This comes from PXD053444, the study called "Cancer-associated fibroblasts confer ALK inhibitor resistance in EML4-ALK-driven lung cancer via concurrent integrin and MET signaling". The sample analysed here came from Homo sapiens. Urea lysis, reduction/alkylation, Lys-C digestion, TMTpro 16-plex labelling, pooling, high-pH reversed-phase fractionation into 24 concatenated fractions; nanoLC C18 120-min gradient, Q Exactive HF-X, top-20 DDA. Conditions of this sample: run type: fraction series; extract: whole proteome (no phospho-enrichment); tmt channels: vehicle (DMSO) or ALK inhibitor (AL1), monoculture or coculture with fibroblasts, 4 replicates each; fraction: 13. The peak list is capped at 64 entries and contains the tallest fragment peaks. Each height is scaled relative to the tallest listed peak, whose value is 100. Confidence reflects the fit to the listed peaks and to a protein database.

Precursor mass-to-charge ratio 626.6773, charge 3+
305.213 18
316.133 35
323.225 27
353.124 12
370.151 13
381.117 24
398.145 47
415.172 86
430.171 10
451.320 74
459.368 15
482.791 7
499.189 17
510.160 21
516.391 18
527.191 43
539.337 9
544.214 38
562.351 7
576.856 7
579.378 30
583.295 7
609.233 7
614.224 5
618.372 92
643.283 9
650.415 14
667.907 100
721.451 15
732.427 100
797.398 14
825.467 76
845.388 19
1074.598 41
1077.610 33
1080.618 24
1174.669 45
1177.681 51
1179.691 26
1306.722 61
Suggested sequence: NNWEVSALSRAAQK(tmtpro) (99%)
Modifications: a TMTpro tag on K14
Elemental formula: C75[13C]7H133N23[15N]2O25
Error: +1.1 ppm
Intensity explained: 60%
Precursor neutral mass: 1877.010 Da
Fragment matches: 451.320 [y1], 579.378 [y2], 650.415 [y3], 721.451 [y4], 482.791 [y6^2], 539.337 [y7^2], 618.372 [y9^2], 667.907 [y10^2], 732.427 [y11^2], 825.467 [y12^2], 415.172 [b3], 544.214 [b4], 643.283 [b5], 562.351 [y2-17], 398.145 [b3-17], 527.191 [b4-17], 430.171 [int(NWE)], 305.213 [tag ion]